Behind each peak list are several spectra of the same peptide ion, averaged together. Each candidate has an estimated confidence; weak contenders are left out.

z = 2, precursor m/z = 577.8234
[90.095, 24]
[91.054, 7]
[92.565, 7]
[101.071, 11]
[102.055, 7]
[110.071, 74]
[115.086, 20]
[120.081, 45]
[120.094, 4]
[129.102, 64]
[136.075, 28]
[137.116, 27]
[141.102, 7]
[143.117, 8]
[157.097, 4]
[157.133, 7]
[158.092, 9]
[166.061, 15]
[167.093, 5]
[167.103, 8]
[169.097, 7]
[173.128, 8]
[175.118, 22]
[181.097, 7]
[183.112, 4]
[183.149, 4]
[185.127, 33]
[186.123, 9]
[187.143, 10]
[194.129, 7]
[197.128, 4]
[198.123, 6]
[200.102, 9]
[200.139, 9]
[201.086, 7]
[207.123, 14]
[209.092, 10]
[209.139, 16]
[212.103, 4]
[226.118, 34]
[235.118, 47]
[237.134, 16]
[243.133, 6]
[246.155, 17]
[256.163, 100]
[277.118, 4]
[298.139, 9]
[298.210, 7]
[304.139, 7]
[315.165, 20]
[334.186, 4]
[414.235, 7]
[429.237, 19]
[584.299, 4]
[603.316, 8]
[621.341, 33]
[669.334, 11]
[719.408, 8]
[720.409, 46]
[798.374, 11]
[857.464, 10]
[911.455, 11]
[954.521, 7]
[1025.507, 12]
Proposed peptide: ISPHVNK[Label:13C(6)15N(2)]DAR[Label:13C(6)15N(4)] (prob. 99%)
Modified residues: a heavy SILAC label on K7 and a heavy SILAC label on R10
Molecular formula: C36[13C]12H81N11[15N]6O15
Theoretical neutral mass: 1153.6323 Da
Backbone bonds with an ion: 6 of 9
Source protein: Small ribosomal subunit protein uS10 (rpsJ, P0A7R5)
Organism: Escherichia coli
Annotated peaks: 185.127 [y1]; 256.163 [y2]; 621.341 [y5]; 720.409 [y6]; 857.464 [y7]; 429.237 [y7++]; 954.521 [y8]; 183.112 [b2-H2O]; 173.128 [a2]; 334.186 [PHV internal]; 110.071 [H immonium]

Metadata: Sampled organism(s): Escherichia coli. Dissociation method: HCD.